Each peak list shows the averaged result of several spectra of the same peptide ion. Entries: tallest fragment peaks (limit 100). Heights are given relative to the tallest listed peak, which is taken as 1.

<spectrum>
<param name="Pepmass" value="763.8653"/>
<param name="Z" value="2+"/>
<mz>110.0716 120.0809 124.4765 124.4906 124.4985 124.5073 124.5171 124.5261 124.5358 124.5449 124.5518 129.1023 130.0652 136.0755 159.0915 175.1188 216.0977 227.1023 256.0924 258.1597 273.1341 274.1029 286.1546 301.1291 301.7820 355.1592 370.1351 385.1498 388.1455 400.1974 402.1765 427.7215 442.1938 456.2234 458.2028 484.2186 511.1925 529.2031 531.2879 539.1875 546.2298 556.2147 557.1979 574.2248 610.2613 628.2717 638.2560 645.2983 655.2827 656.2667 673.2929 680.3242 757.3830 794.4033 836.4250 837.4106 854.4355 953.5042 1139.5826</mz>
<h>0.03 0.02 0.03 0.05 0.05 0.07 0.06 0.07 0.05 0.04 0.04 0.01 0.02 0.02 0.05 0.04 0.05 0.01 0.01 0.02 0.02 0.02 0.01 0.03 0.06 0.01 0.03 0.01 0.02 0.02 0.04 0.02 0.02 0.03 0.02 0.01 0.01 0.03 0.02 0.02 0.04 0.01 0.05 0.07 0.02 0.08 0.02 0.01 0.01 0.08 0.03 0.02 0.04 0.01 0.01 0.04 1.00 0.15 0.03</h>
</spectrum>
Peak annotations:
175.1188,y1+
531.2879,y4+
757.3830,y6+
854.4355,y7+
427.7215,y7++
953.5042,y8+
1139.5826,y9+
274.1029,b3+
388.1455,b4+
574.2248,b5+
673.2929,b6+
286.1546,y2-H2O+
836.4250,y7-H2O+
837.4106,y7-NH3+
256.0924,b3-H2O+
370.1351,b4-H2O+
556.2147,b5-H2O+
557.1979,b5-NH3+
655.2827,b6-H2O+
656.2667,b6-NH3+
546.2298,a5+
645.2983,a6+
216.0977,internal-TN
227.1023,internal-PE
273.1341,internal-NW-CO
301.1291,internal-NW
355.1592,internal-PEQ
400.1974,internal-NWV
402.1765,internal-TNW
680.3242,internal-PPEQVE
159.0915,immonium W
Peptide: GDTNWVPPEQVER
Posterior probability: 99%
PTMs: none; Elemental formula: C66H99N19O23; Monoisotopic mass: 1525.7161 Da; Stretches of unproven order: G1-T3, P8-E9, Q10-E12

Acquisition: The sample was taken from Escherichia coli. Fragmentation mode: HCD.